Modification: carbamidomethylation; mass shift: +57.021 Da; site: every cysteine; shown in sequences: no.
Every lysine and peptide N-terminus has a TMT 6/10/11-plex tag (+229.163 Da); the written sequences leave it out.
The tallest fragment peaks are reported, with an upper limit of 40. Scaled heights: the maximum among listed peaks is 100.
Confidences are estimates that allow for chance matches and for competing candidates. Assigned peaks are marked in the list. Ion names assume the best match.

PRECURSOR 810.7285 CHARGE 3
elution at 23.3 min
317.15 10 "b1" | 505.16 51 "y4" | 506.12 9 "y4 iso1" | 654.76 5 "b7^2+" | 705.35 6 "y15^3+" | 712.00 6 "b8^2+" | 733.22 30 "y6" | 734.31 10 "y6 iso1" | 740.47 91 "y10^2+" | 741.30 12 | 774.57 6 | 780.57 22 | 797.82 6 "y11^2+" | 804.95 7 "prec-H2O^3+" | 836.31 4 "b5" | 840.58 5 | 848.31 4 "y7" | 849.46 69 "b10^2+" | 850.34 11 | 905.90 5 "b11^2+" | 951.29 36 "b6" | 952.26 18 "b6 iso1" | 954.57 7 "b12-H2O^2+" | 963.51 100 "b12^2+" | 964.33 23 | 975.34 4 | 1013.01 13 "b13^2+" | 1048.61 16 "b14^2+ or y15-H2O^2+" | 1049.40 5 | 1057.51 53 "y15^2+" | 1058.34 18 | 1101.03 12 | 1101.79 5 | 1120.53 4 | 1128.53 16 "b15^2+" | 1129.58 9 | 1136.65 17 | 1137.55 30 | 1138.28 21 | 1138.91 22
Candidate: SPCYVDKNCDLDVACR
Confidence: 99%
Next best: none
Monoisotopic mass: 2429.1543 Da
Bonds covered: 11 of 15
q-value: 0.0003
From protein: Aldehyde dehydrogenase, dimeric NADP-preferring (ALDH3A1, P30838)
Protein positions: 215-230
Precursor neutral mass: 2429.164 Da

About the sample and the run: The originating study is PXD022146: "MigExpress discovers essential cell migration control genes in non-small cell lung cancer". Origin (species): Homo sapiens. Experimental condition: material: cultured cells (cell lysate); medium: RPMI with 10% FBS. Digest: trypsin. Which instrument and fragmentation? Orbitrap Fusion Lumos and CID. Low-resolution MS/MS; allow 0.5 m/z on fragment masses.